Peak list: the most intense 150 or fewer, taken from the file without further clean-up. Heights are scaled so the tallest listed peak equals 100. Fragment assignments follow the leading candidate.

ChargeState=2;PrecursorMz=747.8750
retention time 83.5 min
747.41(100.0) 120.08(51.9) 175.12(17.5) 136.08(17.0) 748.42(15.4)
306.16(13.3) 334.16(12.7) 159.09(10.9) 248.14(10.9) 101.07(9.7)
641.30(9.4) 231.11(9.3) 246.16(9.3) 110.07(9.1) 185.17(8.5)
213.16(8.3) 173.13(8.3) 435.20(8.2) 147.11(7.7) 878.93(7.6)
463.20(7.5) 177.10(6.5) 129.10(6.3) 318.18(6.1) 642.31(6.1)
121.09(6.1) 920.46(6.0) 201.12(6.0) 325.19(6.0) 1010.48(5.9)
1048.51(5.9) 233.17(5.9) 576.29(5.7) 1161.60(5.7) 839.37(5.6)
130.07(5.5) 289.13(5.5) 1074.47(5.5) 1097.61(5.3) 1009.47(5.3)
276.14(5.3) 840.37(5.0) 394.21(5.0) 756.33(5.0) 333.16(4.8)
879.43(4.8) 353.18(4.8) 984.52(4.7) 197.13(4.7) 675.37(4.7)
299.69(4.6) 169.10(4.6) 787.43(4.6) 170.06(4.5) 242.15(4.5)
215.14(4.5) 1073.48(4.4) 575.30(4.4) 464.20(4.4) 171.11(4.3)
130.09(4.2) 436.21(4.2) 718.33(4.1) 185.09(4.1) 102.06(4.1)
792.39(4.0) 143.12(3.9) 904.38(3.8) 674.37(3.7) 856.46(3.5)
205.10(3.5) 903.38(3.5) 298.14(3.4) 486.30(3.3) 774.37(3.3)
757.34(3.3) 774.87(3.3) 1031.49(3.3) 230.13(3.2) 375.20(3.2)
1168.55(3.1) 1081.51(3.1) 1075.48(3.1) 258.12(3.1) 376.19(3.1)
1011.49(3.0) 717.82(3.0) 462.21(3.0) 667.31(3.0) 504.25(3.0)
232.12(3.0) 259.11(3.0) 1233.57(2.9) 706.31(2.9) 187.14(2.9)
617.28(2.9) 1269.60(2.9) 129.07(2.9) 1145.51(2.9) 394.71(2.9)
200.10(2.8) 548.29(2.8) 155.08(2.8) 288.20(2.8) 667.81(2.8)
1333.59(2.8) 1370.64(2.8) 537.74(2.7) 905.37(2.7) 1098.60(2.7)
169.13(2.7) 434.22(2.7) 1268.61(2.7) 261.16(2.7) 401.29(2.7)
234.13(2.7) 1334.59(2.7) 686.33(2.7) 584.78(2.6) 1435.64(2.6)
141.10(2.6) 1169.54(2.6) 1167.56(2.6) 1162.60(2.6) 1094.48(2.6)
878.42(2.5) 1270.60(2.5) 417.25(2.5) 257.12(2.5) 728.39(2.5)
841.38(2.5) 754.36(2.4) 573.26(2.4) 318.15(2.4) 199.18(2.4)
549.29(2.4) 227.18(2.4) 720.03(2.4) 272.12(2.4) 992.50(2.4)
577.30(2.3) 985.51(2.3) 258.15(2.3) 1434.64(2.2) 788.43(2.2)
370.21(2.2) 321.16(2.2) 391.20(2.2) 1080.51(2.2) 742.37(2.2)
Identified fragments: 175.12 is y1 +R, 288.20 is y2 +L, 401.29 is y3 +L, 792.39 is y6 +EM(+15.99)D, 920.46 is y7 +Q, 1048.51 is y8 +Q, 1161.60 is y9 +I, 334.16 is b2 +WF, 575.30 is b4 +IQ, 1094.48 is b8, 728.39 is y6-CH4SO, 856.46 is y7-CH4SO, 1031.49 is y8-NH3, 686.33 is b5-NH3, 306.16 is a2, 370.21 is internal-IQQ, 101.07 is Imm-Q, 102.06 is Imm-E, 120.08 is Imm-F, 159.09 is Imm-W, 121.09 is Imm-F isotope, 1162.60 is y9 isotope
Matches:
  WFIQQEM(+15.99)DLLR - very high
Formula: C68H103N17O19S | Precursor mass error: +1.2 ppm | Bonds covered: 7 of 10 | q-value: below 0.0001 | Protein: DNA primase large subunit (PRIM2, P49643) | Taxon: Homo sapiens | Observed mass: 1493.735 Da
Likely interfering peptide: QFGFIVLTTSAGIM(+15.99)DHEEAR (3+, m/z 746.70): 246.16 is y2, 276.14 is b2, 333.16 is b3, 375.20 is y3, 504.25 is y4, 641.30 is y5, 756.33 is y6, 1073.48 is y9

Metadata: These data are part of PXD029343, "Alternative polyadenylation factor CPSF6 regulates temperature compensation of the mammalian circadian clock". Taxon: Homo sapiens. Recorded for this sample: strain: U-2 OS; material: cells. Enzymatic digestion was performed using trypsin. Acquired on Q Exactive HF with HCD.